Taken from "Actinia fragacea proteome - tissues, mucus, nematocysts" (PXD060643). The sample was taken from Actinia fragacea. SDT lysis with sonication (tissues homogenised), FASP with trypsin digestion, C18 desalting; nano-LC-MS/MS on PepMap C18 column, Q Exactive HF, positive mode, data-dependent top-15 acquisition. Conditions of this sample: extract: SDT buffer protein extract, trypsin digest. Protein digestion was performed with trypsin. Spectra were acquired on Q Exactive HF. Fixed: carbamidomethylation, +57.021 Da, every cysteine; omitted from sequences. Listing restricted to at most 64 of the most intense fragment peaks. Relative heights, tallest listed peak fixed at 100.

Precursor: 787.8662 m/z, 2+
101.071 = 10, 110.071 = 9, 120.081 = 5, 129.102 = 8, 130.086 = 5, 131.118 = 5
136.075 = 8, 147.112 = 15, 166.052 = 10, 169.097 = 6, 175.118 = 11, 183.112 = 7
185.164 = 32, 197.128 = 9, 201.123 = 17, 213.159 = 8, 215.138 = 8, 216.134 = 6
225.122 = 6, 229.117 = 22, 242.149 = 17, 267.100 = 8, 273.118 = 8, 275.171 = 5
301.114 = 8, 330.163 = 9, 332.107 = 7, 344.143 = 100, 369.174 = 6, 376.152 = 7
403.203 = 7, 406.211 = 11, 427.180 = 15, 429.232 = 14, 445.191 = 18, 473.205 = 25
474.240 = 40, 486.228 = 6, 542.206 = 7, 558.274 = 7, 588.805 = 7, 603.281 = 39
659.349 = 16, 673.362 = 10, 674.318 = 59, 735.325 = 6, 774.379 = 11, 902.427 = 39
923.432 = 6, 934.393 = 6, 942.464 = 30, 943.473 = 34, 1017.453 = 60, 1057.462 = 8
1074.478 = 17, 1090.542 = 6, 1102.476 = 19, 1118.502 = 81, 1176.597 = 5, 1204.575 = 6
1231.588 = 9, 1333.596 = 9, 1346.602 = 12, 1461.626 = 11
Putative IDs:
  IDDLTDDLAEANNR	99%
Mods: none
Elemental formula: C63H103N19O28
Calculated mass: 1573.7220 Da
Error: -2.6 ppm
Cleavages seen: 11 of 13
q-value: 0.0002
Neutral mass: 1573.718 Da
Fragment assignments: 175.118 y1; 197.128 internal LT-H2O; 201.123 a2; 215.138 internal LT; 229.117 b2; 330.163 internal DLT; 332.107 internal TDD; 344.143 b3; 403.203 y3; 445.191 internal DDLT; 474.240 y4; 558.274 b5; 603.281 y5; 674.318 y6; 902.427 y8; 1017.453 y9; 1118.502 y10; 1231.588 y11; 1346.602 y12; 1461.626 y13